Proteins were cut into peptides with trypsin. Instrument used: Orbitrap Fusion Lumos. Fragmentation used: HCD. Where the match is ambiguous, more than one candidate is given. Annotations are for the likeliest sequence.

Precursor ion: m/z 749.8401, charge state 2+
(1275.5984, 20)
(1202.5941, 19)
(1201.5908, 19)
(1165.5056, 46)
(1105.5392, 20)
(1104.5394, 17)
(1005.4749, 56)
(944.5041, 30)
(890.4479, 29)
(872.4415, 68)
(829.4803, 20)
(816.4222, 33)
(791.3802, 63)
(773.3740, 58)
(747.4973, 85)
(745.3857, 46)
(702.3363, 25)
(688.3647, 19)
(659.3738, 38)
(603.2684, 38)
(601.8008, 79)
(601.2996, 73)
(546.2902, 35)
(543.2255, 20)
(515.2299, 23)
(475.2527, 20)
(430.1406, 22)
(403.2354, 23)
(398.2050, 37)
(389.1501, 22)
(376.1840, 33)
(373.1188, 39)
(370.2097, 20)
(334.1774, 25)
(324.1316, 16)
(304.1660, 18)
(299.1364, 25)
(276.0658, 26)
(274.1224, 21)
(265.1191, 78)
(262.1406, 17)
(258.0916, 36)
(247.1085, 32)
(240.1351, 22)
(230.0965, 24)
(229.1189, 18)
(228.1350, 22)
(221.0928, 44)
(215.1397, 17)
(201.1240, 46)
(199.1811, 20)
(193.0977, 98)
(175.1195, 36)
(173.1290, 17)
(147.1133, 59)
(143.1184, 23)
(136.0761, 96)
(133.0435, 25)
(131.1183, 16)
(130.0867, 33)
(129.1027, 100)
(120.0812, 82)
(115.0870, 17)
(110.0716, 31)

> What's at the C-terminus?
It is lysine (K).

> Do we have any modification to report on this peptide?
Yes, as follows: carbamidomethylation on C4.

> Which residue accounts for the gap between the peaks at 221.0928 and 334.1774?
Measured gap 113.0846 versus residue mass 113.0841: a match to leucine or isoleucine (L/I).

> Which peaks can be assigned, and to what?
129.1027 -> y1-H2O | 130.0867 -> y1-NH3 | 133.0435 -> C(cam) immonium | 136.0761 -> Y immonium | 147.1133 -> y1 | 193.0977 -> a2 | 221.0928 -> b2 | 334.1774 -> b3 | 389.1501 -> internal LC[Carbamidomethyl]D | 773.3740 -> y7-H2O | 791.3802 -> y7 | 872.4415 -> y8-H2O | 890.4479 -> y8 | 1005.4749 -> y9 | 1165.5056 -> y10

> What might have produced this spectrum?
- GYLC[Carbamidomethyl]DVTDEEAVK (secure)

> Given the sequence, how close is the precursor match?
That is an error of -0.1 ppm, since the calculated m/z is 749.8401.

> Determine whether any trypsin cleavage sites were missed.
No, none.